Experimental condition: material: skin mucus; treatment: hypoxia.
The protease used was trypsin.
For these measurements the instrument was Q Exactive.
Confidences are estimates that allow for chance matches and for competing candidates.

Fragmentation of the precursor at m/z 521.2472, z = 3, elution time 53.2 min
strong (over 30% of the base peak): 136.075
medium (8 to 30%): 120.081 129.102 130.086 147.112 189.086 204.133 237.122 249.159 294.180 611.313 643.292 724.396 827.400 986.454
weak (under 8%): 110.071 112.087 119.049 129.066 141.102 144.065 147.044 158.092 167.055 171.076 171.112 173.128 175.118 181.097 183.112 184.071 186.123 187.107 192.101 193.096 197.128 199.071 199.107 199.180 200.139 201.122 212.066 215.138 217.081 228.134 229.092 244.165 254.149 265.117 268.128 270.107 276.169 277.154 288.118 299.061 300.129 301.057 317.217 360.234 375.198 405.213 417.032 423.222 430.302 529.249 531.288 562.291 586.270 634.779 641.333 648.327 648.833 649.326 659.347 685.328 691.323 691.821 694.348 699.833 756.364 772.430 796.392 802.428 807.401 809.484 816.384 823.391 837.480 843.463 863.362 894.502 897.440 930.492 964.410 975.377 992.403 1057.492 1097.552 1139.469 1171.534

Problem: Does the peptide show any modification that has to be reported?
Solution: None.

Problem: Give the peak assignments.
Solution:
y1 +K: 147.112
y2 +F: 294.180
y3 +E: 423.222
y5 +RD: 694.348
y6 +E: 823.391
y7 +Y: 986.454
y8 +A: 1057.492
y8++: 529.249
y9 +N: 1171.534
y9++: 586.270
y10++ +N: 643.292
y11++ +L: 699.833
b2 +YL: 277.154
b10++: 634.779
y1-H2O: 129.102
y1-NH3: 130.086
y2-H2O: 276.169
y3-H2O: 405.213
y11-NH3++: 691.323
a2: 249.159
internal LN-CO: 200.139
internal LN: 228.134
internal NN: 229.092
internal NNA: 300.129
R-NH3 immonium: 112.087
F immonium: 120.081
Y immonium: 136.075
y11-NH3++ isotope: 691.821

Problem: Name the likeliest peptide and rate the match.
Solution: YLNNAYERDEFK - 0.99
Probably co-isolated: RIPEDILGK (2+, m/z 520.81): y2 204.133, y3 317.217, y4 430.302, b5 611.313, b6 724.396, b7 837.480, b8 894.502